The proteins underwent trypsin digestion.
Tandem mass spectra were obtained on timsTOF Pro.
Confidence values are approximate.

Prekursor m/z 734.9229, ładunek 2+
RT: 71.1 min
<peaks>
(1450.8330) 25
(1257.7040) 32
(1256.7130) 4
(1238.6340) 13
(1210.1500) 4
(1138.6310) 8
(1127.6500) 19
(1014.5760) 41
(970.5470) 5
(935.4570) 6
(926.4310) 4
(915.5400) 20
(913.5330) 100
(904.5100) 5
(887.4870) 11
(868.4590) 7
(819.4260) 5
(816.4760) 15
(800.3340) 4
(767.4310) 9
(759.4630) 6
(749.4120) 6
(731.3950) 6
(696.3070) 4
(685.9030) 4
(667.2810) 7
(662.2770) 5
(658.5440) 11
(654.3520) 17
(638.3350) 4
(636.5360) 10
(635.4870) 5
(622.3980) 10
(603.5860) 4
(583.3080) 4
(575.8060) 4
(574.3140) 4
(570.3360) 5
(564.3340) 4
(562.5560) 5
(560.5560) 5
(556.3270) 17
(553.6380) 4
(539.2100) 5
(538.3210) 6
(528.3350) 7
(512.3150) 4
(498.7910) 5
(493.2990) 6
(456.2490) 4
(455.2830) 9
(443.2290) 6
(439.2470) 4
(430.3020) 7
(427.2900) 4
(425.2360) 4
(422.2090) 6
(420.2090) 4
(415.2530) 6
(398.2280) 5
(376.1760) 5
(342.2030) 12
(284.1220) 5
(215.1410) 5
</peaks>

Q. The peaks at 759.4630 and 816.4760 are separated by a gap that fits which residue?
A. gap=57.0130; residue=glycine (G); residue mass=57.0215

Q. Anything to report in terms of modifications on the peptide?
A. None to report.

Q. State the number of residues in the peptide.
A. Length: 14 residues.

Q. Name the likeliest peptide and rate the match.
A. VLELTPGESIVAIK [firm]

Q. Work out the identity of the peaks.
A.
- 284.1220: internal-PGE
- 342.2030: b3
- 427.2900: a4
- 430.3020: y4
- 455.2830: b4
- 498.7910: y10-H2O²⁺
- 528.3350: a5
- 538.3210: b5-H2O
- 556.3270: b5
- 564.3340: y11²⁺
- 583.3080: internal-PGESIV
- 759.4630: y7
- 816.4760: y8
- 913.5330: y9
- 1014.5760: y10
- 1127.6500: y11
- 1138.6310: b11
- 1256.7130: y12